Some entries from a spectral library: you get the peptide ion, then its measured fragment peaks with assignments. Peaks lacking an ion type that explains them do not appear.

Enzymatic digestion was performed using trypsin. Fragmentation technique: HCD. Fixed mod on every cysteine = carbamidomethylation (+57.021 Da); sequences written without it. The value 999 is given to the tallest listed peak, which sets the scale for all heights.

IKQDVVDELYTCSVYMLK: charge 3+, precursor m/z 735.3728
187.108 257 internal SV
242.187 244 b2
260.198 520 y2
391.238 446 y3
554.301 592 y4
584.342 237 b5
740.410 483 y6
798.433 211 b7
900.433 851 y7
927.479 869 b8
1001.476 999 y8
1040.573 718 b9
1164.541 529 y9
1165.544 595 y9+i
P(correct): 0.99

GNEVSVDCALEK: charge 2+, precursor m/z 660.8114
147.113 196 y1
155.046 244 b2-NH3
172.072 529 b2
273.120 140 a3
276.156 67 y2
283.103 46 b3-H2O
284.088 273 b3-NH3
301.115 668 b3
347.102 84 internal DCA
383.155 61 b4-NH3
389.240 100 y3
400.186 68 b4
460.277 75 y4
469.205 44 b5-H2O
487.221 62 b5
620.309 99 y5
735.335 335 y6
834.400 128 y7
903.430 59 y8-H2O
921.437 999 y8
1020.504 246 y9
1149.555 64 y10
P(correct): 0.99